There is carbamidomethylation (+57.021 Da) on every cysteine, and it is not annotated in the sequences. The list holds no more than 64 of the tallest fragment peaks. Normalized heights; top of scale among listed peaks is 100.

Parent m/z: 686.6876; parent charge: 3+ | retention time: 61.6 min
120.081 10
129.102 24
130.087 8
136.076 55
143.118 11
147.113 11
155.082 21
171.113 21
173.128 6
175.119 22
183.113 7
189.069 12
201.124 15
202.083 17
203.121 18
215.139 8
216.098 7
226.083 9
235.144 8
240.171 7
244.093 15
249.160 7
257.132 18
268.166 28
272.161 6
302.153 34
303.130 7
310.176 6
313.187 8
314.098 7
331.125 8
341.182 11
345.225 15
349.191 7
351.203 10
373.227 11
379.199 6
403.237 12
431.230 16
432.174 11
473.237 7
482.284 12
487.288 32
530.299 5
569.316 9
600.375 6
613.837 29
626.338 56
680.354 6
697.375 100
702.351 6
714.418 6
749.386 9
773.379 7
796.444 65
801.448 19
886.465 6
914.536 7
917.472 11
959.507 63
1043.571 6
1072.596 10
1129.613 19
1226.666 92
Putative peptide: LGMVTSNEPGLYVAGSHGIR
Confidence in the match: near certain
Formula: C89H144N26O28S
Intensity explained: 72%
Bond coverage: 13 of 19
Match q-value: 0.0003
From protein: Peptidase, M24 family protein (TDE_1482, Q73MM6)
Species: Treponema denticola
Order taken from the database: L1-G2, V4-E8, G18-I19
Assigned peaks: {"136.076": "imm Y", "143.118": "a2", "155.082": "PG internal", "171.113": "b2", "173.128": "VT-CO internal", "175.119": "y1", "183.113": "VT-H2O internal", "189.069": "GM internal", "201.124": "VT internal", "202.083": "SN internal", "216.098": "AGS internal", "226.083": "NE-H2O internal", "244.093": "NE internal", "268.166": "PGL internal", "302.153": "b3", "303.130": "TSN internal", "331.125": "SNE internal", "345.225": "y3", "349.191": "y7++", "431.230": "PGLY internal", "432.174": "TSNE internal", "482.284": "y4", "530.299": "PGLYV internal", "569.316": "y5", "613.837": "y12++", "626.338": "y6", "680.354": "y7-NH3", "697.375": "y7", "796.444": "y8", "959.507": "y9", "1072.596": "y10", "1129.613": "y11", "1226.666": "y12"}
Looks chimeric with: LYKADASPAVEISNLPSGVK, charge 3, m/z 687.04; its peaks: y1 147.113, y5 487.288, y6 600.375, y7 714.418, b7 749.386, y8 801.448, y9 914.536, b9 917.472, y10 1043.571

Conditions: Species: Treponema denticola ATCC 35405. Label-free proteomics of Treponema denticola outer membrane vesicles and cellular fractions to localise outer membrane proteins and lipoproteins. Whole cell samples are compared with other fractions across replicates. Experimental condition: strain: ATCC 35405. Protease used: trypsin. Instrument: Q Exactive (fragmentation by HCD).